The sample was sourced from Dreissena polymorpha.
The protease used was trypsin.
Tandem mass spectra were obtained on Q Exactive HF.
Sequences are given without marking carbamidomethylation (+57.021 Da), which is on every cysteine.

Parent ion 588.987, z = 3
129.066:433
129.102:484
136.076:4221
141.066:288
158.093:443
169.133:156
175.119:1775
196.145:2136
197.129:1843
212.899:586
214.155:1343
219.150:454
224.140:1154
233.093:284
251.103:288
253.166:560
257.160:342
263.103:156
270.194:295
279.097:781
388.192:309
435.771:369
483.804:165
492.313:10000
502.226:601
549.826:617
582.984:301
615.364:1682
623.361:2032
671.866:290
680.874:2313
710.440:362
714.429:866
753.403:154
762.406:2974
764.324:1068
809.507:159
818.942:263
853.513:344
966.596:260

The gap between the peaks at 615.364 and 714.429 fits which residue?
The separation is 99.065, consistent with valine (V) at residue mass 99.068.

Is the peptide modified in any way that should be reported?
No.

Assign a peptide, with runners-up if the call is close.
QLYDFDIRVPLMVR - 99%

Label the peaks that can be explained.
175.12 is y1, 615.36 is y5, 714.43 is y6, 435.77 is y7 2+, 492.31 is y8 2+, 549.83 is y9 2+, 623.36 is y10 2+, 762.41 is y12 2+, 818.94 is y13 2+, 158.09 is y1-NH3, 257.16 is y2-NH3, 853.51 is y7-NH3, 966.60 is y8-NH3, 483.80 is y8-NH3 2+, 753.40 is y12-H2O 2+, 224.14 is b2-H2O, 502.23 is b4-H2O, 764.32 is b6-H2O, 671.87 is b11-H2O 2+, 214.16 is a2, 582.98 is prec-H2O 3+, 169.13 is internal VP-CO, 197.13 is internal VP, 251.10 is internal YD-CO, 263.10 is internal DF, 270.19 is internal IR, 279.10 is internal YD, 136.08 is imm(Y)

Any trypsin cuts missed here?
1 in total, after R8.